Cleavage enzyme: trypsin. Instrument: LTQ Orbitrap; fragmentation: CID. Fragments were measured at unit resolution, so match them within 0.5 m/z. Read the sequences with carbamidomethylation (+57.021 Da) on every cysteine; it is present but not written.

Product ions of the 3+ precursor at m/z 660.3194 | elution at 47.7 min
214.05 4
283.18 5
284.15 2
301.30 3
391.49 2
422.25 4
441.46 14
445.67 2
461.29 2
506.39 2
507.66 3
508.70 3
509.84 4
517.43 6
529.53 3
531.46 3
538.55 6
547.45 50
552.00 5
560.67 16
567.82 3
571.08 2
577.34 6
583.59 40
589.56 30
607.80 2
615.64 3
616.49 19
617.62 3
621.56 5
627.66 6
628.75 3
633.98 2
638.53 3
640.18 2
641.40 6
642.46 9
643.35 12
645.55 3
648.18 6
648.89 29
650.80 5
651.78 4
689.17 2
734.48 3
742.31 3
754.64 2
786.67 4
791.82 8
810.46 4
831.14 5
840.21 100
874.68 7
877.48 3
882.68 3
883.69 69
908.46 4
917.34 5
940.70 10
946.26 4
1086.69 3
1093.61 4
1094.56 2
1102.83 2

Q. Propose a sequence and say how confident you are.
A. VNSPGGHVESGDSIHDMIK
Match confidence: 99%
Other contenders: none

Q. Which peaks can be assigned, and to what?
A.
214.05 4 b2
283.18 5 b3-18
284.15 2 ?
301.30 3 ?
391.49 2 ?
422.25 4 ?
441.46 14 ?
445.67 2 ?
461.29 2 ?
506.39 2 y4
507.66 3 ?
508.70 3 ?
509.84 4 ?
517.43 6 ?
529.53 3 ?
531.46 3 ?
538.55 6 ?
547.45 50 ?
552.00 5 y10^2
560.67 16 y16^3 or b12-17^2
567.82 3 ?
571.08 2 ?
577.34 6 ?
583.59 40 ?
589.56 30 y17^3
607.80 2 ?
615.64 3 ?
616.49 19 y11^2
617.62 3 ?
621.56 5 ?
627.66 6 ?
628.75 3 ?
633.98 2 ?
638.53 3 ?
640.18 2 ?
641.40 6 ?
642.46 9 ?
643.35 12 y5
645.55 3 ?
648.18 6 ?
648.89 29 ?
650.80 5 ?
651.78 4 ?
689.17 2 ?
734.48 3 y13^2
742.31 3 ?
754.64 2 ?
786.67 4 ?
791.82 8 y15^2
810.46 4 ?
831.14 5 ?
840.21 100 y16^2
874.68 7 ?
877.48 3 b9
882.68 3 ?
883.69 69 y17^2
908.46 4 ?
917.34 5 ?
940.70 10 y18^2
946.26 4 ?
1086.69 3 ?
1093.61 4 ?
1094.56 2 ?
1102.83 2 ?

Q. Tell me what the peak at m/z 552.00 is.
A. The signal at m/z 552.00 corresponds to y10^2, namely the last 10 residues (SGDSIHDMIK), charge 2+.

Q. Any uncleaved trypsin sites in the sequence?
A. There are none.

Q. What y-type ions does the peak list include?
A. y4, y5, y10, y11, y13, y15, y16, y17 and y18.